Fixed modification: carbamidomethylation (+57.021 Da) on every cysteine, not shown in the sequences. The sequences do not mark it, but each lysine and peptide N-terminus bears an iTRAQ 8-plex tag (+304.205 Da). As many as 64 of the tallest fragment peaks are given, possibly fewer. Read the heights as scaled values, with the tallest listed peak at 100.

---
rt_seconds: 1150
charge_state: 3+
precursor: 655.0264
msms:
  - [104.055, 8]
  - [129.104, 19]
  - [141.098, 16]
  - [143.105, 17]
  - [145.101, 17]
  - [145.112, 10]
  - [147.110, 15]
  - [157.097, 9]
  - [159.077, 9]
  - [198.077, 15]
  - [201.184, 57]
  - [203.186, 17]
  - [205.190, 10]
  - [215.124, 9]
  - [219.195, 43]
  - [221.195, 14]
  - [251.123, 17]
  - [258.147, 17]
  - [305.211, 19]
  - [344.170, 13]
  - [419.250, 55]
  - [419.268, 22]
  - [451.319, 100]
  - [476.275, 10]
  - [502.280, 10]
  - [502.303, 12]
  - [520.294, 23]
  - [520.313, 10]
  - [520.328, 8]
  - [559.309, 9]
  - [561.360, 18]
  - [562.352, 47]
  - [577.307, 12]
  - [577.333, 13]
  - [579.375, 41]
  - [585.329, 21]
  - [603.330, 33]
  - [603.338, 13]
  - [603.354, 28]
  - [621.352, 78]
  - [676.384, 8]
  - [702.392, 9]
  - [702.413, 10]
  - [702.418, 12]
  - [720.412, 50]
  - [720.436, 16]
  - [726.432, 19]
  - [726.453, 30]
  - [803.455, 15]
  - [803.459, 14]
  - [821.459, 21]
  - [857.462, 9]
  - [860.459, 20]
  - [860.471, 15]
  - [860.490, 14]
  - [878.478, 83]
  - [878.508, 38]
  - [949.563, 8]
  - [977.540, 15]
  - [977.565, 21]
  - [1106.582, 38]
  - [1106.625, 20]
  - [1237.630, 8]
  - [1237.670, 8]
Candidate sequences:
1. NTTVTGVEMFQK (very high, 99%)
Modified residues: only the fixed ones
Elemental formula: C72[13C]14H143N21[15N]2O26S
Precursor error: -6.7 ppm
Intensity explained: 52%
Cleavages seen: 11 of 11
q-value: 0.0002
Protein match: Elongation factor Tu (Ahy_B03g068713, A0A445AB33)
Residues: 343-354
Observed mass: 1962.057 Da
Order not fixed by the main ion series: none
Assignments:
mz,ion
104.055,immonium M
157.097,internal GV
159.077,internal TG
305.211,whole tag
419.250,b1
451.319,y1
502.303,b2-H2O
520.294,b2
561.360,y2-H2O
562.352,y2-NH3
579.375,y2
603.338,b3-H2O
621.352,b3
702.413,b4-H2O
720.412,b4
726.453,y3
803.455,b5-H2O
821.459,b5
857.462,y4
860.471,b6-H2O
878.478,b6
977.565,b7
1106.582,b8
1237.630,b9

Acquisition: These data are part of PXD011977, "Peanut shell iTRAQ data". The sample comes from Arachis hypogaea. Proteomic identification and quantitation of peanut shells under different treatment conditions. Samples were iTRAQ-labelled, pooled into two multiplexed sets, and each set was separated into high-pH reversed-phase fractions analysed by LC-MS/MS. Sample details: run type: fraction series; material: shell; extract: high-pH reversed-phase peptide fraction; itraq channels: mixed treatment conditions. The proteins underwent trypsin digestion. MS instrument: TripleTOF 5600.